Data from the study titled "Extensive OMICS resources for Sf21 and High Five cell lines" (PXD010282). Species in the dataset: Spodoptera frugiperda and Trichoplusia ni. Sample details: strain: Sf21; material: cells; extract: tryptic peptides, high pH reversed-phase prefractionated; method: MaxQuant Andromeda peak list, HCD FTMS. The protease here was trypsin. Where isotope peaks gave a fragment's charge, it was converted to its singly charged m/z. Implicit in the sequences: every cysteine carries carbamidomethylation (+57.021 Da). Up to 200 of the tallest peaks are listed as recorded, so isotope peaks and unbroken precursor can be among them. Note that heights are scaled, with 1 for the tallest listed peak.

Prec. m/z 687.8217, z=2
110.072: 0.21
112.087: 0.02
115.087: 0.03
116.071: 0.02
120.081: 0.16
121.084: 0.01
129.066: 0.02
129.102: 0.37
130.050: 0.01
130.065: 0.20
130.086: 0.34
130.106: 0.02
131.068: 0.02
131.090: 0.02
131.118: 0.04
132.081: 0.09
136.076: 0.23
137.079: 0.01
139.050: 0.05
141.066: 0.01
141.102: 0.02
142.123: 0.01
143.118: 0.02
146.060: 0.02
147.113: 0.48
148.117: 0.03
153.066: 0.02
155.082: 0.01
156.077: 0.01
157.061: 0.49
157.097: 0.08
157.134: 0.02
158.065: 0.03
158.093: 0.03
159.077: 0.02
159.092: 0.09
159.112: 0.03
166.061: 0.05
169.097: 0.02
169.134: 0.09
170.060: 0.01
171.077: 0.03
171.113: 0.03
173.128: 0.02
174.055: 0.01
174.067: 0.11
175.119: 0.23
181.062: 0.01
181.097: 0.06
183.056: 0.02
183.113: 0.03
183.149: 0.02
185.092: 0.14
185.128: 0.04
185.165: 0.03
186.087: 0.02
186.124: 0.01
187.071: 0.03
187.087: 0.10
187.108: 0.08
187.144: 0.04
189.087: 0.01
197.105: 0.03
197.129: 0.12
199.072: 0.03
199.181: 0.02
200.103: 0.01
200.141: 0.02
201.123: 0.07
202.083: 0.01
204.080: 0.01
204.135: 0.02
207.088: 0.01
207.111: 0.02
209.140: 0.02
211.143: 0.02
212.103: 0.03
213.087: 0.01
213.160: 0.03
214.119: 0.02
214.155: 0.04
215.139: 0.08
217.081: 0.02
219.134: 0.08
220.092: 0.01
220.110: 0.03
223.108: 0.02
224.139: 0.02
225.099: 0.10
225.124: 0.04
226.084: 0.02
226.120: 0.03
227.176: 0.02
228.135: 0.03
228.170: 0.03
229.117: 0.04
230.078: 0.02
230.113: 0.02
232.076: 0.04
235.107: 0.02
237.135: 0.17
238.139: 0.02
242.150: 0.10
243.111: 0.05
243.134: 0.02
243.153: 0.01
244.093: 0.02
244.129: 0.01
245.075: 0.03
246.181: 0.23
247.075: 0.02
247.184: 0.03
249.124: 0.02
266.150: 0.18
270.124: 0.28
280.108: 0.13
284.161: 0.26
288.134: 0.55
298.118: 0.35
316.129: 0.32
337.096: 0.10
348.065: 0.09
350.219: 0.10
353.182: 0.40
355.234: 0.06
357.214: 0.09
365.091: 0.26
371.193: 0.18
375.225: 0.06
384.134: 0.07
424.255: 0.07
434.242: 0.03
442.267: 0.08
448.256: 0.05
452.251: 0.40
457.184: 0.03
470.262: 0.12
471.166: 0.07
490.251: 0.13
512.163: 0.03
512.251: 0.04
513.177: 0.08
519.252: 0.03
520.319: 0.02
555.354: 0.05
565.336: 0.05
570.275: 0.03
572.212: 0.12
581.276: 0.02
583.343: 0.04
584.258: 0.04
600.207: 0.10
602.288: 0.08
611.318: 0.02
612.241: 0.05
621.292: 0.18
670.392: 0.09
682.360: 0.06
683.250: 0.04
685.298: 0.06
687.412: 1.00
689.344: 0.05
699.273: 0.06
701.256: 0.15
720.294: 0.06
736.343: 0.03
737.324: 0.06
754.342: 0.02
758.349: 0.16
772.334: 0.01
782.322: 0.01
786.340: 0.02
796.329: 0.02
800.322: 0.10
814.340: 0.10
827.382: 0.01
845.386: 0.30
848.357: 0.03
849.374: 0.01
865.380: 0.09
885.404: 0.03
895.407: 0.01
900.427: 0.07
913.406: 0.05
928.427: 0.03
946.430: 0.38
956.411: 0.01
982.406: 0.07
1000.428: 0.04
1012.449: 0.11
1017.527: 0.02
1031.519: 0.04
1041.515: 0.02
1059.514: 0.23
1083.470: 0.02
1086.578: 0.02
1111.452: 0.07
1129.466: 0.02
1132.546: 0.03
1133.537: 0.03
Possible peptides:
1. EWLTSHMDEVK (99%)
PTMs: none | Elemental formula: C60H91N15O20S | Theoretical neutral mass: 1373.6286 Da | Error: +0.2 ppm | Matched intensity: 33% | Measured neutral mass: 1373.629 Da | Residues whose order the peaks leave open: E1-W2
Ions assigned: 110.072 is imm H; 129.102 is y1-H2O+; 130.086 is y1-NH3+; 131.090 is y1-NH3+ M+1; 147.113 is y1+; 148.117 is y1+ M+1; 159.092 is imm W; 228.170 is y2-H2O+; 246.181 is y2+; 247.184 is y2+ M+1; 288.134 is a2+; 298.118 is b2-H2O+; 316.129 is b2+; 357.214 is y3-H2O+; 375.225 is y3+; 384.134 is int HMD; 457.184 is int TSHM; 471.166 is int SHMD; 490.251 is y4+; 512.251 is b4-H2O+; 513.177 is int HMDE; 621.292 is y5+; 736.343 is b6-H2O+; 758.349 is y6+; 845.386 is y7+; 928.427 is y8-H2O+; 946.430 is y8+; 982.406 is b8-H2O+; 1000.428 is b8+; 1059.514 is y9+; 1111.452 is b9-H2O+; 1129.466 is b9+